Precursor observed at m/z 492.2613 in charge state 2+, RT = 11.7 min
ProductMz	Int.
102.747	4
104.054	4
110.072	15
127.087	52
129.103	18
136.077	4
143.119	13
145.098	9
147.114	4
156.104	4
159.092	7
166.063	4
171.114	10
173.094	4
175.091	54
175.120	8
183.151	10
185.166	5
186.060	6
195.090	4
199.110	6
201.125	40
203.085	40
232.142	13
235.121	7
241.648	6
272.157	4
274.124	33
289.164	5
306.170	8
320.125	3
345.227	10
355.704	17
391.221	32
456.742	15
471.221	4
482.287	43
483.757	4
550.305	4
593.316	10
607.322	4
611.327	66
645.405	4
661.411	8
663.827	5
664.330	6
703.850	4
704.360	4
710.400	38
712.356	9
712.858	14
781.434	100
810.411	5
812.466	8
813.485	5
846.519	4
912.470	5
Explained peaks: y1 +R (175.120); y2 +G (232.142); y3 +L (345.227); y4 +H (482.287); y4^2 (241.648); y5 +E (611.327); y5^2 (306.170); y6 +V (710.400); y6^2 (355.704); y7 +A (781.434); y7^2 (391.221); y8 +M (912.470); y8^2 (456.742); b2 +AM (203.085); b3 +A (274.124); y5-H2O (593.316); a2 (175.091); internal AV-CO (143.119); internal AV (171.114); imm M (104.054); imm H (110.072)
Match: AMAVEHLGR (confidence 0.99)
Precursor error: +6.3 ppm; Backbone bonds with an ion: 8 of 8; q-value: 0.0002; Measured neutral mass: 982.508 Da; Order not fixed by the main ion series: none

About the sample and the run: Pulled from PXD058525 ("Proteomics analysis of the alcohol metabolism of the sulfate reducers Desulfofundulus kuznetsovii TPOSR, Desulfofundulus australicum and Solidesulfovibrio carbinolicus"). Conditions of this sample: material: cells; genotype: wild type; treatment: electron donor: ethanol; dose: 20 mM; medium: sulfate basal medium with cobalt and vitamin B12; time: mid-exponential phase. Digestion of the proteins employed trypsin. The fragmentation method was HCD, and the measurements were made on Orbitrap Exploris 480.